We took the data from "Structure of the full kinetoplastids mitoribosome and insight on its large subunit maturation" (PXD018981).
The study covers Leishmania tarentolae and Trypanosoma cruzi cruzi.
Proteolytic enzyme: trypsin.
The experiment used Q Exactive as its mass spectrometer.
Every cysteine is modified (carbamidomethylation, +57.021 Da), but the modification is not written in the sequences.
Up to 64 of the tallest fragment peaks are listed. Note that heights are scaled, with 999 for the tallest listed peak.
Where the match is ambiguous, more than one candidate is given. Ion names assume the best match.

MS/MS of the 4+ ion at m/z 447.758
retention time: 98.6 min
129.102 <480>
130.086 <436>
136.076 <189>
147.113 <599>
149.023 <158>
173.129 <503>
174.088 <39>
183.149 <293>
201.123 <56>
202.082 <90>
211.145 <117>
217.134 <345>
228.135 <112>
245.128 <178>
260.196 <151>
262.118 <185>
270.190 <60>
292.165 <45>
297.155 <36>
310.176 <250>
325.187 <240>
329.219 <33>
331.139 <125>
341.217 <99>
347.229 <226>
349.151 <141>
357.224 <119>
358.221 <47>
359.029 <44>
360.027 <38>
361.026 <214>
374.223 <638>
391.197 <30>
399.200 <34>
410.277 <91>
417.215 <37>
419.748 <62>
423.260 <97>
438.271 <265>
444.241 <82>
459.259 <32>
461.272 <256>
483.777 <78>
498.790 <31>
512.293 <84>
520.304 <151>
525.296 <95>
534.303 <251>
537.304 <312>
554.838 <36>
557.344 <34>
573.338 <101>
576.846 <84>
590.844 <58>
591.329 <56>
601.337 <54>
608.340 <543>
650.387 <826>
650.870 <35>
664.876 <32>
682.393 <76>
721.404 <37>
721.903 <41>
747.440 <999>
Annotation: {"147.113": "y1 +K", "260.196": "y2 +I", "347.229": "y3 +S", "461.272": "y4 +N", "608.340": "y5 +F", "201.123": "b2 +SL", "357.224": "b3 +R", "682.393": "b6 +PLD", "419.748": "b7^2+ +R", "483.777": "b8^2+ +Q", "534.303": "b9^2+ +T", "590.844": "b10^2+ +I", "721.404": "b12^2+ +FN", "129.102": "y1-H2O", "130.086": "y1-NH3", "329.219": "y3-H2O", "444.241": "y4-NH3", "525.296": "b9-H2O^2+", "173.129": "a2", "331.139": "internal FNS-H2O", "349.151": "internal FNS", "721.903": "b12^2+ isotope"}
Peptide call: SLRPLDRQTIFNSIK (99%)
Modifications: none
Molecular formula: C79H134N24O23
Theoretical neutral mass: 1787.0054 Da
Matched intensity: 39%
Bonds covered: 11 of 14
Neutral mass: 1787.003 Da
Order not shown by the fragments: S1-L2, P4-D6